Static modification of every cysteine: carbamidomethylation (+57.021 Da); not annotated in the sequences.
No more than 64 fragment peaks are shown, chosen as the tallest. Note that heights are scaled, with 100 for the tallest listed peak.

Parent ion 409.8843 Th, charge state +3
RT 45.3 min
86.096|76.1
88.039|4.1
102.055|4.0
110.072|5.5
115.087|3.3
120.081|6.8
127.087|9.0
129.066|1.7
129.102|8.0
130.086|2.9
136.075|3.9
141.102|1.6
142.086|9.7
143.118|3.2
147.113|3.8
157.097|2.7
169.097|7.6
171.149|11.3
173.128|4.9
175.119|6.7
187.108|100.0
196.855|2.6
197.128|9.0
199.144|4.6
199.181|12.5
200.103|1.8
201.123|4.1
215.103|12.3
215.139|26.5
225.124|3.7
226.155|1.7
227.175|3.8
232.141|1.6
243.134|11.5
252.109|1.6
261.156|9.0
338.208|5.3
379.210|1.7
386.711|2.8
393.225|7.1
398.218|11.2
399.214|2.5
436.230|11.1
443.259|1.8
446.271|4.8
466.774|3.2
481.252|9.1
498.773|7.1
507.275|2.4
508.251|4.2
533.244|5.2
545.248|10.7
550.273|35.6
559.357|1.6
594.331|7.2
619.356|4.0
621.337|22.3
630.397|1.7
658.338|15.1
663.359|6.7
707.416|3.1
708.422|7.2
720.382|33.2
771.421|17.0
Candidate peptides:
1. DVELLLM[Oxidation]HNK [0.99]
Modifications: oxidation on M7 | Elemental formula: C53H90N14O17S | Error: -1.5 ppm | Backbone bonds with an ion: 7 of 9 | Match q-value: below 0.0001 | Protein match: 60S ribosomal protein L32 (SMACR_01898, A0A8S9A0Z9) | Observed mass: 1226.631 Da | Residues the ladder does not order: D1-V2, E3-L4
Fragment matches:
m/z 86.10: L/I immonium
m/z 88.04: a1
m/z 102.06: E immonium
m/z 110.07: H immonium
m/z 129.10: y1-H2O
m/z 130.09: y1-NH3
m/z 147.11: y1
m/z 187.11: a2
m/z 199.18: internal LL-CO
m/z 215.10: b2
m/z 215.14: internal EL-CO
m/z 225.12: internal EL-H2O
m/z 227.18: internal LL
m/z 243.13: internal EL
m/z 252.11: internal HN
m/z 261.16: y2
m/z 398.22: y3
m/z 481.25: y4-CH4SO
m/z 498.77: y8-NH3(2+)
m/z 507.28: y8(2+)
m/z 545.25: y4
m/z 658.34: y5
m/z 771.42: y6

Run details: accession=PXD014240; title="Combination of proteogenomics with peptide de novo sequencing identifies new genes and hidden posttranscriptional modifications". Organism of origin: Sordaria macrospora. Experimental condition: strain: R19027 (wild type); genotype: wild type; genome: PRJNA391581; material: mycelium; time: 7 days; medium: BMM liquid medium; method: trypsin digestion, pH 8. The protease used was trypsin.